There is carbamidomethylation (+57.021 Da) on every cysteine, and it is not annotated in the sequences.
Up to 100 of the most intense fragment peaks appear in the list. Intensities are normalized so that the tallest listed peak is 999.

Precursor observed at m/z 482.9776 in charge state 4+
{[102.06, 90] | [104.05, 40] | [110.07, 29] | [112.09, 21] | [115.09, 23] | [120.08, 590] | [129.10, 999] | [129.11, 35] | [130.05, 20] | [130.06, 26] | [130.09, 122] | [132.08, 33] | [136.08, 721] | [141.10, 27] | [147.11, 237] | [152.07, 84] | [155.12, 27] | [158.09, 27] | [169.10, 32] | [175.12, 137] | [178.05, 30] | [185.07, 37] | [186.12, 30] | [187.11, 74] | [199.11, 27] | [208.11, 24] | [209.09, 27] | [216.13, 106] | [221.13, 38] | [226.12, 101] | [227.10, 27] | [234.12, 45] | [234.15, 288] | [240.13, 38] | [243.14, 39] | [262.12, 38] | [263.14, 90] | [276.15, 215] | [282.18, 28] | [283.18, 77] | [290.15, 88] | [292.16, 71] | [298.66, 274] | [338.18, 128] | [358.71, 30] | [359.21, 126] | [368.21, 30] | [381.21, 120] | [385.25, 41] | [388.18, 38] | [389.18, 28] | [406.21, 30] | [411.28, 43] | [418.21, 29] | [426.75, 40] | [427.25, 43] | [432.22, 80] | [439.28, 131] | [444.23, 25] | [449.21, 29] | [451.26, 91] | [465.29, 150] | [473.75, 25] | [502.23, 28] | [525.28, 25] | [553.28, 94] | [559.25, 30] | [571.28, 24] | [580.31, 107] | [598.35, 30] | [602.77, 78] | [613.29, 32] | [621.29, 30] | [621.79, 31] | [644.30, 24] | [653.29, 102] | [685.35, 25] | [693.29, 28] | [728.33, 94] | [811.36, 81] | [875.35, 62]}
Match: YKNFATSNKM(+15.99)DMTFSK (0.90); or YKNFATSNKMDM(+15.99)TFSK (0.05)
The fragments leave the site open.
Modified residues: oxidation on M10
Elemental formula: C84H129N21O27S2
Calculated mass: 1927.8808 Da
Matched intensity: 55%
Cleavages seen: 12 of 15
Measured neutral mass: 1927.881 Da
Explained peaks for the first candidate: 104.05 (Imm-M), 120.08 (Imm-F), 129.10 (y1-H2O), 130.09 (y1-NH3), 136.08 (Imm-Y), 147.11 (y1), 216.13 (y2-H2O), 234.15 (y2), 292.16 (b2), 381.21 (y3), 389.18 (b3-NH3), 406.21 (b3), 502.23 (y8++), 525.28 (a4), 553.28 (b4), 559.25 (y9++), 602.77 (y10++), 621.29 (y11-CH4SO++), 621.79 (y11-CH4SO++ isotope), 644.30 (y11-H2O++), 653.29 (y11++), 728.33 (y6), 811.36 (y7-CH4SO), 875.35 (y7)

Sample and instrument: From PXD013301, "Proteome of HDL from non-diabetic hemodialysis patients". The sample under study is from Homo sapiens. Recorded for this sample: material: HDL from plasma; clinical group: hemodialysis, non-diabetic. The protease used was trypsin. Instrument = Q Exactive.